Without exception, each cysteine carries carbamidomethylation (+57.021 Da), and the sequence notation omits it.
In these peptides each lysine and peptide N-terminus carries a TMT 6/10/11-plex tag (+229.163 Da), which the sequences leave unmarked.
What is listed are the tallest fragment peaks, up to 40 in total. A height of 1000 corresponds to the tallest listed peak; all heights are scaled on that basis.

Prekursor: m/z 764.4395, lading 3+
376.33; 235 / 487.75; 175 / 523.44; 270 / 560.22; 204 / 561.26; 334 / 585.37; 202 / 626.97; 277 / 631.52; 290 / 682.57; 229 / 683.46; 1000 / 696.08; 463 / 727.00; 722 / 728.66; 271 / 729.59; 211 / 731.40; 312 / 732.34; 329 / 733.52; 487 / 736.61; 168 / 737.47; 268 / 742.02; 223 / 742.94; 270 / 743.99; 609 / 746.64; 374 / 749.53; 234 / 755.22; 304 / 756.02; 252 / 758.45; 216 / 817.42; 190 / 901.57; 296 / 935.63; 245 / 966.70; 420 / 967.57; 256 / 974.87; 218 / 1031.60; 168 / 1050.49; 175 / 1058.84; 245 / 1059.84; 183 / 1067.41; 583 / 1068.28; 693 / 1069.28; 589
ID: ELLSNDESEAAGLKK 99%
Modified residues: only the fixed ones
Chemical formula: C91[13C]12H174N21[15N]3O33
Monoisotopic mass: 2290.2989 Da
Cleavages seen: 7 of 14
Source protein: PH and SEC7 domain-containing protein 3 (PSD3, Q9NYI0)
Residues: 994-1008
Organism: Homo sapiens
Measured neutral mass: 2290.297 Da
Order taken from the database: E1-L3, S4-D6, S8-E9, A11-L13
Fragment annotation: 376.33 -> y1, 487.75 -> y5++, 523.44 -> y6++, 585.37 -> b3, 631.52 -> y8++, 696.08 -> y9++, 733.52 -> y2, 901.57 -> b6, 974.87 -> y5

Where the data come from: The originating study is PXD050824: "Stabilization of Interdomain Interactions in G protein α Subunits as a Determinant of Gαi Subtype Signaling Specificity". Sampled organism(s): Homo sapiens. Protease: trypsin. Setup: Orbitrap Fusion, CID. Low-resolution MS/MS; allow 0.5 m/z on fragment masses.